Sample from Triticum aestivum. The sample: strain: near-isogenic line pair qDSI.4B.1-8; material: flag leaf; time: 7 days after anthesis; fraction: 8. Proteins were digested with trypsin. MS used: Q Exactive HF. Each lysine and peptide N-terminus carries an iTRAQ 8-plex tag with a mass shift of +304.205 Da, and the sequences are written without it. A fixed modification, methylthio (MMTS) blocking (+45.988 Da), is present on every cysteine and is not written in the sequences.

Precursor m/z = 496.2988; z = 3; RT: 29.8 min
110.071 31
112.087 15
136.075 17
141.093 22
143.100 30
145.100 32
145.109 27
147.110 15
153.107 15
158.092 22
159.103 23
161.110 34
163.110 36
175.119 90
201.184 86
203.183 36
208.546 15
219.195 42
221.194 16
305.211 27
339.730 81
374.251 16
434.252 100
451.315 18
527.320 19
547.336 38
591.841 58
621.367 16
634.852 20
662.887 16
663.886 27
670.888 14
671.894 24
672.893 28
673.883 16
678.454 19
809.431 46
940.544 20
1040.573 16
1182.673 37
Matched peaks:
y1 +R: 175.12
y3 +KA: 678.45
y3^2+: 339.73
y5 +FD: 940.54
y6^2+ +I: 527.32
b1 +E: 434.25
b2 +I: 547.34
b4 +FD: 809.43
b5^2+ +K: 621.37
y1-NH3: 158.09
immonium R-NH3: 112.09
cleaved tag: 305.21
Putative IDs:
- EIFDKAR | 99%
PTMs: only the fixed ones | Calculated monoisotopic mass: 1485.8765 Da | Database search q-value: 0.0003 | Measured neutral mass: 1485.875 Da